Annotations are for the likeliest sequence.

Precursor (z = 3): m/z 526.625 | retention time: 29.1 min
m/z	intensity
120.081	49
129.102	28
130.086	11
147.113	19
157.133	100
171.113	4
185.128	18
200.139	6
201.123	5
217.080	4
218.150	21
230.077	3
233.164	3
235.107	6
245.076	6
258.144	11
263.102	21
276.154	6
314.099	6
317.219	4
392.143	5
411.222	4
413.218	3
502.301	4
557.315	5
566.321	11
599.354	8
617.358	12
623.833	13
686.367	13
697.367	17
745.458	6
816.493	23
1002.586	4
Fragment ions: y1 +K = 147.113 | y2 +A = 218.150 | y3 +V = 317.219 | y6 +TQA = 617.358 | y7 +K = 745.458 | y8 +A = 816.493 | y10 +SV = 1002.586 | y11++ +E = 566.321 | y12++ +D = 623.833 | y13++ +F = 697.367 | b2 +AL = 185.128 | y1-H2O = 129.102 | y1-NH3 = 130.086 | y2-H2O = 200.139 | y2-NH3 = 201.123 | y6-H2O = 599.354 | y11-H2O++ = 557.315 | a2 = 157.133 | int VA = 171.113 | int ES = 217.080 | int FD-CO = 235.107 | int DE = 245.076 | int SVA = 258.144 | int FD = 263.102 | int FDE = 392.143 | immonium F = 120.081
Candidate peptides:
- ALFDESVAKTQAVAK (confident)
Modifications: none
Calculated monoisotopic mass: 1576.8461 Da
Share of listed intensity explained: 91%
Backbone bonds with an ion: 10 of 14
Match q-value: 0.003
Neutral mass: 1576.853 Da
Stretches of unproven order: A1-L2, S6-V7, T10-A12

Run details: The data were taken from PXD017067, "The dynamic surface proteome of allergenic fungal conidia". The study profiles surface-exposed and secreted proteins of allergenic fungal conidia by trypsin shaving, comparing the Aspergillus fumigatus surface proteome across growth temperatures and germination stages, and extends the comparison to Alternaria alternata, Penicillium rubens and Cladosporium herbarum. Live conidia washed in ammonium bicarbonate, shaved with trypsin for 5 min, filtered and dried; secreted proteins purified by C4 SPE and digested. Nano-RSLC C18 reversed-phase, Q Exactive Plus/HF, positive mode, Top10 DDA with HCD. The proteins were cleaved with trypsin.